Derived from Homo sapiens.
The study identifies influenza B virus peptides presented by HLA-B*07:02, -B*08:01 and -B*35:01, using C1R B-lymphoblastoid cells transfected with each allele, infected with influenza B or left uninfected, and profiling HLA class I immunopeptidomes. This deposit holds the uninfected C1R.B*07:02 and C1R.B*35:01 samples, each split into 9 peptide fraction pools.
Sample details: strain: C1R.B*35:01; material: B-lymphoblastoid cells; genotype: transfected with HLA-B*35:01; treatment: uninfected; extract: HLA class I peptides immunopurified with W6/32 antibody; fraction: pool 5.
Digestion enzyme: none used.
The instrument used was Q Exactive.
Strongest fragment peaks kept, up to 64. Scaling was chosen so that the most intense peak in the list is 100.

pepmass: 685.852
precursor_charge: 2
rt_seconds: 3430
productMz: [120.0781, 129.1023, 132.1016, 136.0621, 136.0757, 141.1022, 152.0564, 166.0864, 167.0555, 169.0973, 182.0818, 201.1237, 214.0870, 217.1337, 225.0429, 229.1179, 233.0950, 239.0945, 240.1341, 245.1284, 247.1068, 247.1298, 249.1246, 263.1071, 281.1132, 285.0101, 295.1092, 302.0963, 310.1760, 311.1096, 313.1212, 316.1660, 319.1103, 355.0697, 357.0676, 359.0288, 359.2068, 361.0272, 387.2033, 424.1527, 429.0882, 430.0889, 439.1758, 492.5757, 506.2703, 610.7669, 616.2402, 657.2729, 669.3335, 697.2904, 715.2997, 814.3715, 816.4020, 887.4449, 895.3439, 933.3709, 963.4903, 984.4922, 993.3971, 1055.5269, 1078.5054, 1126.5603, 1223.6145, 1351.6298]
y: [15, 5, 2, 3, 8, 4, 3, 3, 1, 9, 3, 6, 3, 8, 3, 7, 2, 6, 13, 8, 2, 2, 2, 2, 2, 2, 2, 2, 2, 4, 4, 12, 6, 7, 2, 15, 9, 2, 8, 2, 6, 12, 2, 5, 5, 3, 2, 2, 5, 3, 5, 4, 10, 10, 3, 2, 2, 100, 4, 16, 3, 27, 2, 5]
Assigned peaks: y1 at 182.0818, y4 at 506.2703, y5 at 669.3335, y6 at 816.4020, y7 at 887.4449, y8 at 984.4922, y9 at 1055.5269, y10 at 1126.5603, y11 at 1223.6145, b2 at 245.1284, b3 at 316.1660, b4 at 387.2033, a2 at 217.1337, a4 at 359.2068, PA-CO internal at 141.1022, PA internal at 169.0973, PAA internal at 240.1341, immonium F at 120.0781, immonium Y at 136.0757
Matches: {"FPAAPAFYPRAY": "99%"}
PTMs: none | Calculated monoisotopic mass: 1369.6819 Da | Explained intensity: 62% | Protein match: Homeobox protein Nkx-2.5 (NKX2-5, P52952) | Measured neutral mass: 1369.689 Da | Stretches of unproven order: P9-A11